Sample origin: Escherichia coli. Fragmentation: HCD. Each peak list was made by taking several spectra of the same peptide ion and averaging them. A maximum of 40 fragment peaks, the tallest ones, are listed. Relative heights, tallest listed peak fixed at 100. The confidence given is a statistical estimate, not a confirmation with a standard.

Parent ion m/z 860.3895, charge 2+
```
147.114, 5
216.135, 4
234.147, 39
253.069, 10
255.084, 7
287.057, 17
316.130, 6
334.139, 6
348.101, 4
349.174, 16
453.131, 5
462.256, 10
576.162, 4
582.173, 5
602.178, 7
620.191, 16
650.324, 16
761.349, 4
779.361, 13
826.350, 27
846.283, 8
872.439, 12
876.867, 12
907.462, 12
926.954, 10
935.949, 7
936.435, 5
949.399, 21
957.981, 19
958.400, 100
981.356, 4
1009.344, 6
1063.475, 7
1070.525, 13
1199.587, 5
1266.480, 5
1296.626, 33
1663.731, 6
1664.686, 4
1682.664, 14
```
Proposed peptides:
#1 YTC(+57.02)PQYKEGMLDSK - 99%
Modifications: carbamidomethylation on C3 | Elemental formula: C74H114N18O25S2 | Calculated mass: 1718.7644 Da | Intensity explained: 25% | Bonds covered: 8 of 13 | Residues whose order the peaks leave open: Y1-Q5, G9-M10
Ions assigned: y1+ = 147.114; y2+ = 234.147; y3+ = 349.174; y4+ = 462.256; y6+ = 650.324; y7+ = 779.361; y8+ = 907.462; y9+ = 1070.525; y2-H2O+ = 216.135; y7-H2O+ = 761.349